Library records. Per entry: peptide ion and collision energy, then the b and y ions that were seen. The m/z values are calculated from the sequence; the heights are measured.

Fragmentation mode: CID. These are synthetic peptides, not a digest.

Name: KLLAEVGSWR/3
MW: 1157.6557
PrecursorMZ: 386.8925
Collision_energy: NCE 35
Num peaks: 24
175.1190 4 y1
213.6574 1 b4(2+)
224.6188 6 y3(2+)
242.1863 2 b2
253.1295 33 y4(2+)
278.1787 19 b5(2+)
302.6637 29 y5(2+)
327.7129 57 b6(2+)
355.2704 5 b3
356.2236 22 b7(2+)
361.1983 10 y2
367.1850 4 y6(2+)
399.7396 5 b8(2+)
402.7036 2 y7(2+)
426.3075 13 b4
448.2303 18 y3
459.2456 1 y8(2+)
492.7793 2 b9(2+)
505.2518 84 y4
515.7877 3 y9(2+)
555.3501 100 b5
604.3202 8 y5
654.4185 22 b6
711.4399 2 b7

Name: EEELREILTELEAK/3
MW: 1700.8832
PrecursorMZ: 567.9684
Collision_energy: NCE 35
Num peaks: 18
218.1499 4 y2
329.1638 2 b5(2+)
345.6871 17 y6(2+)
347.1925 6 y3
393.6851 4 b6(2+)
402.2291 23 y7(2+)
450.2271 6 b7(2+)
460.2766 19 y4
506.7691 11 b8(2+)
589.3192 21 y5
601.3430 13 y10(2+)
657.8850 6 y11(2+)
690.3668 100 y6
722.4063 15 y12(2+)
742.8776 2 b12(2+)
786.3629 2 b6
803.4509 66 y7
899.4469 2 b7

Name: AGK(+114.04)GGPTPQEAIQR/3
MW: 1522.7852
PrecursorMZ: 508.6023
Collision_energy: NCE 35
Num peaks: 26
175.1190 2 y1
303.1775 6 y2
342.1772 8 b7(2+)
371.2037 8 b3
372.7036 2 y6(2+)
390.7036 2 b8(2+)
416.2616 12 y3
421.2299 100 y7(2+)
428.2252 3 b4
454.7329 9 b9(2+)
485.2467 5 b5
487.2987 13 y4
519.2542 4 b10(2+)
520.2802 3 y9(2+)
548.7909 4 y10(2+)
554.7727 5 b11(2+)
577.3016 7 y11(2+)
582.2994 1 b6
611.3148 3 b12(2+)
616.3413 16 y5
675.3441 3 b13(2+)
683.3471 36 b7
698.3706 2 y12(2+)
726.8813 2 y13(2+)
744.3999 6 y6
841.4526 7 y7

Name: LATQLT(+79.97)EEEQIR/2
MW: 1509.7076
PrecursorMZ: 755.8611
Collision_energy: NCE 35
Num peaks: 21
286.1761 3 b3
288.2030 14 y2
414.2347 8 b4
416.2616 28 y3
492.7053 6 y7(2+)
527.3188 18 b5
545.3042 41 y4
549.2474 2 y8(2+)
613.2767 8 y9(2+)
663.8005 100 y10(2+)
674.3468 52 y5
699.3190 14 y11(2+)
708.3328 10 b6
803.3893 26 y6
837.3754 8 b7
966.4180 9 b8
984.4034 42 y7
1095.4606 8 b9
1097.4874 26 y8
1223.5192 13 b10
1336.6031 32 b11

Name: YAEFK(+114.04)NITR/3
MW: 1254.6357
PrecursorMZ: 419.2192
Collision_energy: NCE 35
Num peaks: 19
175.1190 6 y1
195.1290 2 y3(2+)
235.1077 41 b2
252.1505 4 y4(2+)
276.1666 100 y2
364.1503 24 b3
373.2194 25 y5(2+)
377.1819 17 b5(2+)
389.2507 34 y3
434.2034 11 b6(2+)
446.7536 25 y6(2+)
490.7455 15 b7(2+)
503.2936 72 y4
511.2187 57 b4
541.2693 2 b8(2+)
546.7935 37 y8(2+)
745.4315 1 y5
753.3566 5 b5
867.3995 4 b6

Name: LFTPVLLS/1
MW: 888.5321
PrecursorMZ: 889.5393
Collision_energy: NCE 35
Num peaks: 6
528.3392 33 y5
558.3286 7 b5
629.3868 12 y6
671.4127 38 b6
776.4553 3 y7
784.4968 100 b7

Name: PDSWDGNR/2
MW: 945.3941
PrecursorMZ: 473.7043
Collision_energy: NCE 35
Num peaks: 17
175.1190 23 y1
213.0870 34 b2
231.1088 4 y4(2+)
289.1619 3 y2
300.1190 27 b3
324.1484 3 y5(2+)
346.1833 92 y3
367.6645 4 y6(2+)
425.1779 7 y7(2+)
461.2103 88 y4
486.1983 11 b4
601.2253 75 b5
647.2896 47 y5
658.2467 4 b6
734.3217 100 y6
772.2897 11 b7
849.3486 44 y7

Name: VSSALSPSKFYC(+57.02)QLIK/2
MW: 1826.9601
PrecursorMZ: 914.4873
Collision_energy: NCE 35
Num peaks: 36
345.1768 5 b4
373.2809 5 y3
429.2400 3 b9(2+)
458.2609 11 b5
501.3395 5 y4
502.7742 5 b10(2+)
545.2930 11 b6
550.3021 8 y8(2+)
584.3058 5 b11(2+)
593.8181 3 y9(2+)
642.3457 16 b7
661.3702 16 y5
664.3212 5 b12(2+)
685.8605 37 y11(2+)
728.3505 34 b13(2+)
729.3777 11 b8
742.4025 16 y12(2+)
777.9211 21 y13(2+)
784.8925 42 b14(2+)
821.4371 55 y14(2+)
824.4335 37 y6
841.4346 29 b15(2+)
857.4727 29 b9
864.9531 42 y15(2+)
971.5019 37 y7
1004.5411 16 b10
1099.5969 13 y8
1167.6045 29 b11
1186.6289 13 y9
1283.6816 100 y10
1327.6351 8 b12
1370.7137 55 y11
1455.6937 11 b13
1483.7977 16 y12
1568.7777 18 b14
1681.8618 16 b15

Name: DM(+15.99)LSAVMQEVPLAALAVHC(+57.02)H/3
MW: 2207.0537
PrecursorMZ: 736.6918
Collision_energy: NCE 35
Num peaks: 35
263.0696 12 b2
312.1396 2 y5(2+)
316.1074 1 y2
368.6816 1 y6(2+)
376.1537 10 b3
404.2001 1 y7(2+)
439.7187 2 y8(2+)
453.1663 5 y3
463.1857 6 b4
496.2607 1 y9(2+)
534.2228 5 b5
544.7871 9 y10(2+)
552.2347 5 y4
594.3214 9 y11(2+)
623.2719 7 y5
633.2913 16 b6
658.8427 10 y12(2+)
722.8719 30 y13(2+)
764.3317 5 b7
788.3922 89 y14(2+)
807.3930 4 y7
837.9263 75 y15(2+)
873.4449 62 y16(2+)
878.4301 3 y8
892.3903 3 b8
916.9609 100 y17(2+)
946.9841 2 b18(2+)
973.5030 82 y18(2+)
991.5142 2 y9
1021.4329 3 b9
1026.9994 2 b19(2+)
1088.5670 16 y10
1120.5013 2 b10
1187.6354 2 y11
1316.6780 6 y12

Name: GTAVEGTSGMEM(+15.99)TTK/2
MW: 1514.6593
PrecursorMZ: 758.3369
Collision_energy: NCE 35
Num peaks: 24
230.1135 1 b3
248.1605 2 y2
329.1819 11 b4
349.2082 7 y3
458.2245 16 b5
496.2436 13 y4
515.2460 5 b6
594.2496 7 y11(2+)
616.2937 9 b7
625.2861 23 y5
643.7838 23 y12(2+)
679.3023 13 y13(2+)
703.3257 19 b8
813.3481 77 y7
891.3876 11 b10
900.3801 62 y8
1001.4278 27 y9
1020.4302 9 b11
1058.4492 100 y10
1167.4657 8 b12
1187.4918 75 y11
1268.5133 7 b13
1286.5603 4 y12
1369.5610 8 b14

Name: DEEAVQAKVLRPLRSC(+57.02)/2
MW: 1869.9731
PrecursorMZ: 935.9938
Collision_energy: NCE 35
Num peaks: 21
374.1194 2 b3
445.1565 4 b4
544.2249 2 b5
600.3557 2 y10(2+)
632.3185 12 y5
664.3850 2 y11(2+)
713.9192 2 y12(2+)
725.4066 1 b13(2+)
743.3206 2 b7
749.4377 16 y13(2+)
788.4196 1 y6
803.4572 5 b14(2+)
813.9590 22 y14(2+)
846.9732 3 b15(2+)
871.4156 1 b8
878.4803 100 y15(2+)
901.5037 2 y7
970.4840 2 b9
1000.5720 1 y8
1083.5681 2 b10
1239.6692 7 b11